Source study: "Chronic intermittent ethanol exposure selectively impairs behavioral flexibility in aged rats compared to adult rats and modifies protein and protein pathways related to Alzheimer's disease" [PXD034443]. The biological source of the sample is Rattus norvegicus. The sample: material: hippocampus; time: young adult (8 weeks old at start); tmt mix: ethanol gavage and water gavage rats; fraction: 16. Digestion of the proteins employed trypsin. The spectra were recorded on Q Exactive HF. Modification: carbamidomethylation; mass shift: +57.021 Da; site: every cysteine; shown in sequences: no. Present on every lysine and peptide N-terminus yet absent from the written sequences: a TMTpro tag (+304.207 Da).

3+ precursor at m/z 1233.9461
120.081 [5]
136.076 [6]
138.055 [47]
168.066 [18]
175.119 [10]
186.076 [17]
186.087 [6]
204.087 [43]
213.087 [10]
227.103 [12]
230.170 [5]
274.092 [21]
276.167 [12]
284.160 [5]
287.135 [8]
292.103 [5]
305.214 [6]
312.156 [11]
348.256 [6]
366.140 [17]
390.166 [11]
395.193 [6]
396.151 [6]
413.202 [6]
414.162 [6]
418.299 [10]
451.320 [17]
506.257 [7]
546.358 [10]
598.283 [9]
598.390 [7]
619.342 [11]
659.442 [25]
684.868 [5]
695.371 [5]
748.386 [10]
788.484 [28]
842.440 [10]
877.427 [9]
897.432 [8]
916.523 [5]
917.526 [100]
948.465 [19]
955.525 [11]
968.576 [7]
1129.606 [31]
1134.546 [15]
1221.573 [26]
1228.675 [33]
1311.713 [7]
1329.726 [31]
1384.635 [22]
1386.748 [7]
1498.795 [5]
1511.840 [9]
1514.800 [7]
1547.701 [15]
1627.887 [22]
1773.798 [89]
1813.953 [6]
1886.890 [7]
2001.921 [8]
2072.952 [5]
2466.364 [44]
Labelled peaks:
* 175.119 = y1 +R
* 276.167 = y2 +T
* 506.257 = y4 +TE
* 619.342 = y5 +L
* 748.386 = y6 +E
* 877.427 = y7 +E
* 948.465 = y8 +A
* 1134.546 = y9 +W
* 1221.573 = y10 +S
* 1384.635 = y11 +Y
* 1547.701 = y12 +Y
* 1773.798 = y14 +PE
* 1886.890 = y15 +L
* 2001.921 = y16 +D
* 2072.952 = y17 +A
* 418.299 = b1 +L
* 546.358 = b3 +GA
* 659.442 = b4 +L
* 788.484 = b5 +E
* 917.526 = b6 +E
* 1129.606 = b8 +PD
* 1228.675 = b9 +V
* 1329.726 = b10 +T
* 1386.748 = b11 +G
* 1514.800 = b12 +Q
* 1627.887 = b13 +L
* 1813.953 = b15 +AD
* 1311.713 = b10-H2O
* 186.087 = GQ internal
* 213.087 = PD internal
* 227.103 = EP internal
* 287.135 = TGQ internal
* 312.156 = PDV internal
* 390.166 = PEY internal
* 413.202 = PDVT internal
* 598.283 = PDVTGQ internal
* 136.076 = Imm-Y
* 305.214 = intact tag
Peptide call: LGALEEPDVTGQLADLPEYYSWAEELTETR (0.99)
Elemental formula: C159[13C]7H252N36[15N]2O57
Calculated monoisotopic mass: 3698.8164 Da
Precursor mass error: +0.0 ppm
Matched intensity: 66%
Bonds covered: 25 of 29
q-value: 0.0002
Residues the ladder does not order: G2-A3, P7-D8, P17-E18, T27-E28